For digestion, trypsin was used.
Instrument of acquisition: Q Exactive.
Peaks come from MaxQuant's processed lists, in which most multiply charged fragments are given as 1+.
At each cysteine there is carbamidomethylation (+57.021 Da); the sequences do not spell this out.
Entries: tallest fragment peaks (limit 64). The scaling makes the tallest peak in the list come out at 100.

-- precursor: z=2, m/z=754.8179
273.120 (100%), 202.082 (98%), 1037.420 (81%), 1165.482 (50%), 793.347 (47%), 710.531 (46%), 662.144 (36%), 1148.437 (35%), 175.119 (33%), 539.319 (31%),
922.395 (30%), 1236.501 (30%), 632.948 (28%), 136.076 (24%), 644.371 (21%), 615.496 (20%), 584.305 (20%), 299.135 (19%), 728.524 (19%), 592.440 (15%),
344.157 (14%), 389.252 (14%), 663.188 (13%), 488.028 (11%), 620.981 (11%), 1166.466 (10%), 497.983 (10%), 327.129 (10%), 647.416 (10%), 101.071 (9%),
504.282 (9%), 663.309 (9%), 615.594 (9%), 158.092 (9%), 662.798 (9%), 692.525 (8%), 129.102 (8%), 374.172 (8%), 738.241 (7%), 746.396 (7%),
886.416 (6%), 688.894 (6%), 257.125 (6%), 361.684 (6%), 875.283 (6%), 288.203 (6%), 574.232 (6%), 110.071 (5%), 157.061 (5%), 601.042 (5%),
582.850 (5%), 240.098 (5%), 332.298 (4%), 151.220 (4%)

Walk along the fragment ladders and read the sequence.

With a charge of 2+, the precursor at m/z 754.8179 amounts to 1507.621 Da as a neutral molecule.

In the y series, reading runs from the C-terminus and begins at water plus a proton (19.018):
y1 175.119: +156.101 = R
y2 288.203: +113.084 = L/I
y3 389.252: +101.049 = T
y4 504.282: +115.030 = D
y6 793.347: +289.065 = a gap, perhaps C(+57.02) + E
y7 922.395: +129.048 = E
y8 1037.420: +115.025 = D
y9 1165.482: +128.062 = Q
Step from the final y ion to the whole peptide (MH+): 343.15 = an open gap

With a proton (1.007) as the starting point, the b ladder from the N-terminus reads:
b2 202.082: +201.075 = a gap, perhaps N + S
b3 273.120: +71.038 = A
b4 344.157: +71.037 = A

These singly charged ions give only part of the sequence: (201.075 Da)AAQDE(289.065 Da)DTLR. L stands for leucine or isoleucine, which have the same mass.

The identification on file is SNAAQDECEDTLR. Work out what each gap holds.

SN accounts for the 201.075 gap (calc. 201.075).
C(+57.02)E accounts for the 289.065 gap (calc. 289.073).
Total: 1507.621 Da calculated, 1507.621 Da from the precursor.

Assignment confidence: 99%
Peak annotations:
  101.071 immonium Q
  158.092 y1-NH3
  175.119 y1
  202.082 b2
  257.125 internal NAA
  273.120 b3
  288.203 y2
  327.129 b4-NH3
  344.157 b4
  389.252 y3
  504.282 y4
  793.347 y6
  922.395 y7
  1037.420 y8
  1165.482 y9